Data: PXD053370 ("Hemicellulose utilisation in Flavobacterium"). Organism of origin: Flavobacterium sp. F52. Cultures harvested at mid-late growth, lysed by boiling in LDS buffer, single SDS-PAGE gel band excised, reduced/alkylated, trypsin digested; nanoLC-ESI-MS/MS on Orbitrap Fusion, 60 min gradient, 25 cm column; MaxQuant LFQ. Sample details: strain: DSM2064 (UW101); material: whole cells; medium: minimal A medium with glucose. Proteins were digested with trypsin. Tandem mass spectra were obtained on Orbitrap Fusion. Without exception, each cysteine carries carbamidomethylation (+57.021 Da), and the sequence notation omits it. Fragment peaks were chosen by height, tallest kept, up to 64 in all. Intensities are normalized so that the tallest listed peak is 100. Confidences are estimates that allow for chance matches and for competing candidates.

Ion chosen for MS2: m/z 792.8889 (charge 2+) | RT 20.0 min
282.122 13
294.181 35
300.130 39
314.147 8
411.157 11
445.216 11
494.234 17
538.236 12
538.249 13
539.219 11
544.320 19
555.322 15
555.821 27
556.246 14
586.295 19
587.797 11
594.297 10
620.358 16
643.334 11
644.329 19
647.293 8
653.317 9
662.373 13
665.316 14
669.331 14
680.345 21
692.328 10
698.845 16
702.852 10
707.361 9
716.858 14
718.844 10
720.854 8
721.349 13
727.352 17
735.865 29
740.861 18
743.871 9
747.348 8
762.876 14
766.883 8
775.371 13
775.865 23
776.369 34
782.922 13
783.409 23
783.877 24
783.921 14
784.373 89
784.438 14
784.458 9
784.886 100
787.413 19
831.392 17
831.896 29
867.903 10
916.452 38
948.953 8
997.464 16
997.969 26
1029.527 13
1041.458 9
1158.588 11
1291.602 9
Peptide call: NGQQQIENEHIFK
Chance of being right: 0.50
Close rivals: NGQQQLENEHIFK 0.50
Leucine and isoleucine cannot be told apart here.
Measured neutral mass: 1583.763 Da
Fragment assignments under the best match: 282.12 b3-H2O, 294.18 y2, 300.13 b3, 314.15 int. GQQ, 411.16 b4-NH3, 494.23 int. NEHI, 538.24 b5-H2O, 539.22 b5-NH3, 544.32 y4, 556.25 b5, 643.33 y10++, 669.33 b6, 698.85 y11-NH3++, 707.36 y11++, 727.35 y12-NH3++, 735.87 y12++, 783.88 parent-H2O++, 784.37 parent-NH3++, 787.41 y6, 916.45 y7, 1029.53 y8, 1041.46 b9, 1291.60 b11